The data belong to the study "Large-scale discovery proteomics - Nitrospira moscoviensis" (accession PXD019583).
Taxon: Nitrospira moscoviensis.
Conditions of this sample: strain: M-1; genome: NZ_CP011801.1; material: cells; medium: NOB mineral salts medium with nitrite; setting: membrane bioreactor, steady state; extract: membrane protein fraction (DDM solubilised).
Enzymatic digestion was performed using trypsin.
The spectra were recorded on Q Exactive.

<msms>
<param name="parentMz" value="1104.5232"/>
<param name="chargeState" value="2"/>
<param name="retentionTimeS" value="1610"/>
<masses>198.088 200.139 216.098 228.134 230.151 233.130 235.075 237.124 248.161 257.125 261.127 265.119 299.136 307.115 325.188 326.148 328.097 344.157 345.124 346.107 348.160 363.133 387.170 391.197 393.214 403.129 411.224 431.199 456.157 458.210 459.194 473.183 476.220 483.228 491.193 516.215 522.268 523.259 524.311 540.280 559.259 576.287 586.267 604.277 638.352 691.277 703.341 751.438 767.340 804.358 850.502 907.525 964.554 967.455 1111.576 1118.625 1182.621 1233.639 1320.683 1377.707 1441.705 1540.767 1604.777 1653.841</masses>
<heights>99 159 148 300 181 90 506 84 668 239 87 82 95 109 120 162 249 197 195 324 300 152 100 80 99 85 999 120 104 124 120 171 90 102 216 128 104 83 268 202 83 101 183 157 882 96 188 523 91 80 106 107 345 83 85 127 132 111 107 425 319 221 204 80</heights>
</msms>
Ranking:
1. GAQSM(ox)LYGSDAM(ox)GGVINIYTK (confidence 0.99)
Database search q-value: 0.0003
Neutral mass: 2207.032 Da
Residues whose order the peaks leave open: G1-Q3, G8-D10, T20-K21
Fragment assignments: 248.161 = y2, 411.224 = y3, 524.311 = y4, 638.352 = y5, 751.438 = y6, 850.502 = y7, 907.525 = y8, 964.554 = y9, 1111.576 = y10, 1182.621 = y11, 1441.705 = y14, 1604.777 = y15, 257.125 = b3, 344.157 = b4, 491.193 = b5, 604.277 = b6, 767.340 = b7, 230.151 = y2-H2O, 393.214 = y3-H2O, 1118.625 = y11-CH4SO, 1320.683 = y13-CH4SO, 1377.707 = y14-CH4SO, 1540.767 = y15-CH4SO, 1653.841 = y16-CH4SO, 967.455 = y18-H2O^2, 326.148 = b4-H2O, 473.183 = b5-H2O, 540.280 = b6-CH4SO, 586.267 = b6-H2O, 703.341 = b7-CH4SO, 198.088 = internal QS-H2O, 200.139 = internal IN-CO, 216.098 = internal QS, 228.134 = internal IN, 233.130 = internal M(ox)L-CO, 235.075 = internal SM(ox), 237.124 = internal YT-CO, 261.127 = internal M(ox)L, 265.119 = internal YT, 345.124 = internal QSM(ox)-H2O, 348.160 = internal SM(ox)L, 363.133 = internal QSM(ox), 391.197 = internal NIY, 476.220 = internal QSM(ox)L